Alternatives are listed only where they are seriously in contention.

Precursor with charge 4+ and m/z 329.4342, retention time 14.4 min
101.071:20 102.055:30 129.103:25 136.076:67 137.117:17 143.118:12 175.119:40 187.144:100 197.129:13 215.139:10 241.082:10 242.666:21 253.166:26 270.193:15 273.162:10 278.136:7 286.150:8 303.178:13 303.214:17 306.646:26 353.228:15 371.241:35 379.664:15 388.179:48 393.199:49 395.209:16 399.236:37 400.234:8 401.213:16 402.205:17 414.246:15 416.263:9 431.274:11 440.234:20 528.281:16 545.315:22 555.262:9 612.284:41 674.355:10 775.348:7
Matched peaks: 393.199 = y6-H2O++; 175.119 = y1; 399.236 = b3; 371.241 = a3; 102.055 = immonium E; 253.166 = b2-NH3; 545.315 = y4; 101.071 = immonium Q; 402.205 = y6++; 303.214 = y2; 401.213 = y9+++; 528.281 = REIE internal; 414.246 = y3-NH3; 270.193 = b2; 431.274 = y3; 674.355 = y5; 273.162 = y4++
Assignment: LREIEENQKR
Confidence: confident, 99%
Modified residues: none
Formula: C54H95N19O19
Mass error: +1.9 ppm
Bonds covered: 9 of 9
Protein match: Structural maintenance of chromosomes protein 1A (SMC1A, Q14683)
Organism: Homo sapiens
Neutral mass: 1313.708 Da

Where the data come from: Source organism: Homo sapiens. Recorded for this sample: extract: whole proteome; method: triplex SILAC (light/medium/heavy), basic reversed-phase fractionation, Q Exactive; silac mix: light DMSO, medium lenalidomide 1 uM, heavy lenalidomide 10 uM; fraction: 10. Cleaved with trypsin. The data were collected using HCD fragmentation.